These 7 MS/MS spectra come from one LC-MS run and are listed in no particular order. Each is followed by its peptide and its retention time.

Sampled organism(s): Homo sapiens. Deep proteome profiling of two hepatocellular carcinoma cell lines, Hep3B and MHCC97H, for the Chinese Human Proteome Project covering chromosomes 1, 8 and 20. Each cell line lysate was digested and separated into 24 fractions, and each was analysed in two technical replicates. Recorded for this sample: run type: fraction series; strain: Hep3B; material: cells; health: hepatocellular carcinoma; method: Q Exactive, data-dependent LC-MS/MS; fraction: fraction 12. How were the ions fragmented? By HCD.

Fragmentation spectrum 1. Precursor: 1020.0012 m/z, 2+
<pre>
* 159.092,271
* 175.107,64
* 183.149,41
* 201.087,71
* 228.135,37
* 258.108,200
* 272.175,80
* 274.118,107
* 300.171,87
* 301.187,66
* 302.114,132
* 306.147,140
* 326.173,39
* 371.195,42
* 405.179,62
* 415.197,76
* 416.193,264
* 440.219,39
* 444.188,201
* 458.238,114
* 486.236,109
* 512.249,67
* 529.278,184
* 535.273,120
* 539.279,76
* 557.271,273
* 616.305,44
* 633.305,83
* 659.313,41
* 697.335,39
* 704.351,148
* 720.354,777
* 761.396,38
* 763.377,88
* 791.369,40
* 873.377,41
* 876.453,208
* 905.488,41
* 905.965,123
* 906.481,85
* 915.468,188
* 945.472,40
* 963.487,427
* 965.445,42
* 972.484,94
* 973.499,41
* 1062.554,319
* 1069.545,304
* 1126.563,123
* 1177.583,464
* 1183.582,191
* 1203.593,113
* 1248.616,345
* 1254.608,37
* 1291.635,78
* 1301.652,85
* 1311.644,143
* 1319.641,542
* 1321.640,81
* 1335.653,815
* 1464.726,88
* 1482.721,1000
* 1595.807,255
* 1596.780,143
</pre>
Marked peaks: 720.354 -> y7 | 876.453 -> y8 | 963.487 -> y9 | 1062.554 -> y10 | 1177.583 -> y11 | 1248.616 -> y12 | 1335.653 -> y13 | 1482.721 -> y14 | 1595.807 -> y15 | 258.108 -> b3 | 444.188 -> b4 | 557.271 -> b5 | 791.369 -> b7 | 1319.641 -> b12 | 945.472 -> y9-H2O | 616.305 -> y12-NH3++ | 1464.726 -> y14-H2O | 416.193 -> a4 | 529.278 -> a5 | 763.377 -> a7 | 1291.635 -> a12 | 272.175 -> int. WL-CO | 274.118 -> int. DW-CO | 300.171 -> int. WL | 302.114 -> int. DW | 306.147 -> int. FSA | 415.197 -> int. DWL | 458.238 -> int. DVSR | 486.236 -> int. ADWL | 539.279 -> int. PPGSTV | 159.092 -> W immonium
Assignment: AADWLFSADVSRPPGSTVY - 0.99
RT: 44.1 min

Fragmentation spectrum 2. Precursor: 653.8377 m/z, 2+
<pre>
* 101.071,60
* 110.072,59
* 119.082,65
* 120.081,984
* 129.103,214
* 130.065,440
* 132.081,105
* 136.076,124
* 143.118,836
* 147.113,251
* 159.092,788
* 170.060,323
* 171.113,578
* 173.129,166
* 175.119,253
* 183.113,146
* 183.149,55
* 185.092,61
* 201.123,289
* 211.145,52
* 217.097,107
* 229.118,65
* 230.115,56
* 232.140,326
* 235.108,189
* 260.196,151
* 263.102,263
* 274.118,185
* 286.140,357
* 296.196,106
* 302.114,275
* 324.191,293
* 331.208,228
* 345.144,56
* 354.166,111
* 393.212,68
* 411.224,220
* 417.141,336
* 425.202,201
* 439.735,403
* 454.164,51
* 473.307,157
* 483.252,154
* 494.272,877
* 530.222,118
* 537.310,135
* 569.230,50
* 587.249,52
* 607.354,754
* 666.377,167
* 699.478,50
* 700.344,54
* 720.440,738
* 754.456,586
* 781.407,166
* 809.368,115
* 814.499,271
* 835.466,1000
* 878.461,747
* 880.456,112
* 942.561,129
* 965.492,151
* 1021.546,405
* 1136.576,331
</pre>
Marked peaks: 175.119 -> y1 | 232.140 -> y2 | 331.208 -> y3 | 494.272 -> y4 | 607.354 -> y5 | 720.440 -> y6 | 835.466 -> y7 | 1021.546 -> y8 | 1136.576 -> y9 | 171.113 -> b2 | 286.140 -> b3 | 587.249 -> b5 | 569.230 -> b5-H2O | 143.118 -> a2 | 201.123 -> int. LD-CO | 229.118 -> int. LD | 274.118 -> int. DW-CO | 302.114 -> int. DW | 417.141 -> int. DWD | 530.222 -> int. LDWD | 136.076 -> Y immonium | 159.092 -> W immonium
Assignment: GLDWDLIYVGR - 0.90
RT: 45.7 min

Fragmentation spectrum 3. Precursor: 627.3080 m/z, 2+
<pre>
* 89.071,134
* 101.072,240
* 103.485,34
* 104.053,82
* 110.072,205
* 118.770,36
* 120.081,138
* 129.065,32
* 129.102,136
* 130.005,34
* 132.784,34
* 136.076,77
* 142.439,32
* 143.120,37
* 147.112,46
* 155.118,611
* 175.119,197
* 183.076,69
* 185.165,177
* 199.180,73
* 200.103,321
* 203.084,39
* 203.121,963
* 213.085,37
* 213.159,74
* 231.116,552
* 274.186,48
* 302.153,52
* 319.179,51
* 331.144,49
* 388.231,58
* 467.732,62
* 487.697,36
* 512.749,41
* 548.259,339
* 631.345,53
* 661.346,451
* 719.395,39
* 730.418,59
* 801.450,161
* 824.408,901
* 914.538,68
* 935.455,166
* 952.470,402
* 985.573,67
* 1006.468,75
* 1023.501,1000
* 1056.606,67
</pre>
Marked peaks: 175.119 -> y1 | 274.186 -> y2 | 388.231 -> y3 | 548.259 -> y4 | 661.346 -> y5 | 824.408 -> y6 | 952.470 -> y7 | 1023.501 -> y8 | 231.116 -> b2 | 302.153 -> b3 | 1006.468 -> y8-NH3 | 203.121 -> a2 | 200.103 -> int. AQ | 203.084 -> int. MA | 331.144 -> int. MAQ | 101.072 -> Q immonium | 104.053 -> M immonium | 136.076 -> Y immonium
Assignment: VMAQYLC[Carbamidomethyl]NVR - 0.99
RT: 26.8 min

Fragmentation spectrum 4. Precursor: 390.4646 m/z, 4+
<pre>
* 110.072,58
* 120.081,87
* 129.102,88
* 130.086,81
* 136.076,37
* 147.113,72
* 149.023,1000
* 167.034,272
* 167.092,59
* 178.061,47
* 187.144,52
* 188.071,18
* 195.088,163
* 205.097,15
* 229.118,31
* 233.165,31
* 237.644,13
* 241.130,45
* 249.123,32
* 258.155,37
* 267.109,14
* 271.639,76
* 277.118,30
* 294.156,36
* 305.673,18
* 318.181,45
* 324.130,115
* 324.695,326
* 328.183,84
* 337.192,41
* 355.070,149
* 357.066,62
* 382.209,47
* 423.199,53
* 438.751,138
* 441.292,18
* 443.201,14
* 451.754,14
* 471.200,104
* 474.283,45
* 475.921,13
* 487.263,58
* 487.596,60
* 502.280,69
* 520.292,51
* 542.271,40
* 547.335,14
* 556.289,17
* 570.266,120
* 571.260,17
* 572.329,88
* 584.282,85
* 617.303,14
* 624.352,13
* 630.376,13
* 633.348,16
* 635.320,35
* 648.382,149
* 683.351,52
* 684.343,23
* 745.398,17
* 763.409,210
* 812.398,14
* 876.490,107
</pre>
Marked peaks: 147.113 -> y1 | 547.335 -> y4 | 648.382 -> y5 | 324.695 -> y5++ | 763.409 -> y6 | 382.209 -> y6++ | 876.490 -> y7 | 438.751 -> y7++ | 487.263 -> y12+++ | 294.156 -> b3 | 423.199 -> b4 | 570.266 -> b5 | 683.351 -> b6 | 130.086 -> y1-NH3 | 630.376 -> y5-H2O | 745.398 -> y6-H2O | 129.102 -> a2 | 542.271 -> a5 | 324.130 -> int. GHE | 471.200 -> int. GHEF | 502.280 -> int. TRPF | 110.072 -> H immonium | 120.081 -> F immonium | 487.596 -> y12+++ isotope
Assignment: VGHEFILDTRPFK - 0.99
RT: 30.2 min

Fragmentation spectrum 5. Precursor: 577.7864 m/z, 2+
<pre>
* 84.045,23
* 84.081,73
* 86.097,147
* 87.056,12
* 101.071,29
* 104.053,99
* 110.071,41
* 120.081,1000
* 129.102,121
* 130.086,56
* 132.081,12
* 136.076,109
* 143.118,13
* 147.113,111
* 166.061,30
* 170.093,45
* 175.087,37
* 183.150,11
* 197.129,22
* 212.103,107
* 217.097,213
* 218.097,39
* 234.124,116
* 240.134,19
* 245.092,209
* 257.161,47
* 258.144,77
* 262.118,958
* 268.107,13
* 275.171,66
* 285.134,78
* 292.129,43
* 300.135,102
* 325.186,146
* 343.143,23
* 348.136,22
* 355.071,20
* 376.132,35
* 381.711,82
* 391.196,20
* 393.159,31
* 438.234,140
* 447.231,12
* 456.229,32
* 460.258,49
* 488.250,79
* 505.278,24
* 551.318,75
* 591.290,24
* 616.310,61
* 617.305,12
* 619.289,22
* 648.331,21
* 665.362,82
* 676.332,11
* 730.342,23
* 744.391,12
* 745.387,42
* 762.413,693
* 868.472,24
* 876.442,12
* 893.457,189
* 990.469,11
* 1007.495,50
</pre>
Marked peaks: 147.113 -> y1 | 275.171 -> y2 | 438.234 -> y3 | 551.318 -> y4 | 665.362 -> y5 | 762.413 -> y6 | 381.711 -> y6++ | 893.457 -> y7 | 447.231 -> y7++ | 1007.495 -> y8 | 262.118 -> b2 | 393.159 -> b3 | 129.102 -> y1-H2O | 130.086 -> y1-NH3 | 257.161 -> y2-H2O | 258.144 -> y2-NH3 | 648.331 -> y5-NH3 | 745.387 -> y6-NH3 | 245.092 -> b2-NH3 | 376.132 -> b3-NH3 | 234.124 -> a2 | 212.103 -> int. PN | 292.129 -> int. YQ | 325.186 -> int. PNL | 343.143 -> int. NMP | 391.196 -> int. NLY | 456.229 -> int. MPNL | 488.250 -> int. PNLY | 616.310 -> int. PNLYQ | 84.045 -> Q-NH3 immonium | 84.081 -> K-NH3 immonium | 86.097 -> L/I immonium | 87.056 -> N immonium | 101.071 -> Q immonium | 104.053 -> M immonium | 120.081 -> F immonium | 136.076 -> Y immonium
Assignment: FNMPNLYQK - 0.99
RT: 32.5 min

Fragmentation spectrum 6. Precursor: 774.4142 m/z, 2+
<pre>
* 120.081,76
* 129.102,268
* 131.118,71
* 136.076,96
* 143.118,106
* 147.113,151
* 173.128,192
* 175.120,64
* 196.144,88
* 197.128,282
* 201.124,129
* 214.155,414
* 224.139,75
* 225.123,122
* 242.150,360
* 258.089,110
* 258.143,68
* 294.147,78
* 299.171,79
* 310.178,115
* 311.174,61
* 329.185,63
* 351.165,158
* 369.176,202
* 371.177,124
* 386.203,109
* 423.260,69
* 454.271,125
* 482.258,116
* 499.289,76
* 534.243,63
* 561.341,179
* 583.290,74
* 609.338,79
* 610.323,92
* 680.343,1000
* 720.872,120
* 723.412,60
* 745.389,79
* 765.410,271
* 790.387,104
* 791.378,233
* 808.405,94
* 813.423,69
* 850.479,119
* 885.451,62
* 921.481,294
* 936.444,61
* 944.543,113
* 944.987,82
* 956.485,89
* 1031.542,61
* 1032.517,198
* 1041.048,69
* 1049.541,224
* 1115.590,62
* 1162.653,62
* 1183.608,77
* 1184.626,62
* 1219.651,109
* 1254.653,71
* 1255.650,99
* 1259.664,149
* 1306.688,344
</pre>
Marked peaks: 147.113 -> y1 | 310.178 -> y2 | 423.260 -> y3 | 583.290 -> y4 | 680.343 -> y5 | 808.405 -> y6 | 921.481 -> y7 | 1049.541 -> y8 | 1219.651 -> y10 | 610.323 -> y10++ | 1306.688 -> y11 | 242.150 -> b2 | 329.185 -> b3 | 386.203 -> b4 | 499.289 -> b5 | 129.102 -> y1-H2O | 791.378 -> y6-NH3 | 1032.517 -> y8-NH3 | 224.139 -> b2-H2O | 225.123 -> b2-NH3 | 311.174 -> b3-H2O | 369.176 -> b4-NH3 | 482.258 -> b5-NH3 | 609.338 -> b6-H2O | 723.412 -> b7-NH3 | 850.479 -> b8-H2O | 214.155 -> a2 | 765.410 -> parent-H2O++ | 173.128 -> int. LS-CO | 201.124 -> int. LS | 258.089 -> int. PC[Carbamidomethyl] | 258.143 -> int. LSG | 299.171 -> int. GLQ | 371.177 -> int. PC[Carbamidomethyl]L | 136.076 -> Y immonium
Assignment: QLSGLQLQPC[Carbamidomethyl]LYK - 0.99
RT: 34.6 min

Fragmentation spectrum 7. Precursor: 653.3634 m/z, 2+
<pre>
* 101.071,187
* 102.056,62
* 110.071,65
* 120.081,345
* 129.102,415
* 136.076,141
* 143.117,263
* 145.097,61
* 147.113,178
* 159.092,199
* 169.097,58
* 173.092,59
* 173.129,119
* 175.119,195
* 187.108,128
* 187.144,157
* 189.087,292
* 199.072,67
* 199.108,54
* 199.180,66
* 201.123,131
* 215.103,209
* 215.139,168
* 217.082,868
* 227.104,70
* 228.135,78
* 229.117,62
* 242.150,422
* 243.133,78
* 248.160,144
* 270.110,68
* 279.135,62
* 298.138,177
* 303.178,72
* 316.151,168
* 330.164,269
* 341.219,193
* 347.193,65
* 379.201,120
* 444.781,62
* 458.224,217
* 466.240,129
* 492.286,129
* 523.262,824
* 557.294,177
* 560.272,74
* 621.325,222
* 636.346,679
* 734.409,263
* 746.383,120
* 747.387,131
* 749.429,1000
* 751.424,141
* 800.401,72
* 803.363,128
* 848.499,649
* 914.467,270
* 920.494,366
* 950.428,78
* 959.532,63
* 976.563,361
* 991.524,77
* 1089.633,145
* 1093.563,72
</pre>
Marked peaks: 175.119 -> y1 | 303.178 -> y3 | 466.240 -> y4 | 523.262 -> y5 | 636.346 -> y6 | 749.429 -> y7 | 848.499 -> y8 | 976.563 -> y9 | 1089.633 -> y10 | 217.082 -> b2 | 330.164 -> b3 | 458.224 -> b4 | 557.294 -> b5 | 959.532 -> y9-NH3 | 199.072 -> b2-H2O | 189.087 -> a2 | 215.139 -> int. EL-CO | 228.135 -> int. QV | 242.150 -> int. LQ | 243.133 -> int. EL | 341.219 -> int. LQV | 101.071 -> Q immonium | 102.056 -> E immonium | 136.076 -> Y immonium
Assignment: SELQVLLGYAGR - 0.99
RT: 43.6 min